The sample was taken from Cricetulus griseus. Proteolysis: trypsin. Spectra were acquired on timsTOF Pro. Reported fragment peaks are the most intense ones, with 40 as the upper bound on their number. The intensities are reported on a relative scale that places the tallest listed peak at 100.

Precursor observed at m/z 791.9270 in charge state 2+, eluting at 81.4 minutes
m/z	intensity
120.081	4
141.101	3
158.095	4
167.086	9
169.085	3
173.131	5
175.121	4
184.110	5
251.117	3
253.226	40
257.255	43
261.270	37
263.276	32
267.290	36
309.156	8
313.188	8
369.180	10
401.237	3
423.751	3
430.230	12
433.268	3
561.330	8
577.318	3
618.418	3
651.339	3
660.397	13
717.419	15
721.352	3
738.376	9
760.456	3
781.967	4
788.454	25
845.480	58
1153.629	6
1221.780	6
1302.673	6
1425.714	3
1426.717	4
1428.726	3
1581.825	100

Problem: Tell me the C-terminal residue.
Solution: Residue: asparagine (N).

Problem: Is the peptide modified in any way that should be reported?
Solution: Yes: a TMTpro tag on the N-terminus.

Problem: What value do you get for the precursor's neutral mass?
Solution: With 1.00728 as the proton mass, (m/z − 1.00728) × 2 = 1581.839 Da.

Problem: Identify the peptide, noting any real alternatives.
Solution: (+304.21)-QAGVGAGPPNPSIN
Posterior probability: 0.99

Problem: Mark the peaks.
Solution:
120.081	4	?
141.101	3	?
158.095	4	?
167.086	9	?
169.085	3	?
173.131	5	?
175.121	4	?
184.110	5	?
251.117	3	?
253.226	40	?
257.255	43	?
261.270	37	?
263.276	32	?
267.290	36	?
309.156	8	internal PPN
313.188	8	?
369.180	10	?
401.237	3	?
423.751	3	?
430.230	12	y4+
433.268	3	b1+
561.330	8	b3+
577.318	3	?
618.418	3	?
651.339	3	?
660.397	13	b4+
717.419	15	b5+
721.352	3	y7-NH3+
738.376	9	y7+
760.456	3	a6+
781.967	4	?
788.454	25	b6+
845.480	58	b7+
1153.629	6	b10+
1221.780	6	?
1302.673	6	?
1425.714	3	?
1426.717	4	?
1428.726	3	?
1581.825	100	?

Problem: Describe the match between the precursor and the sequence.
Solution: Calculation gives m/z 791.9291, hence an error of -2.6 ppm.

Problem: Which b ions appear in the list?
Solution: b1, b3, b4, b5, b6, b7 and b10.

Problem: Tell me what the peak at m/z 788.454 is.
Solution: Peak at m/z 788.454, assigned b6+: the first 6 residues (QAGVGA), charge 1+.

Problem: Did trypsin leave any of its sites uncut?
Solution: None.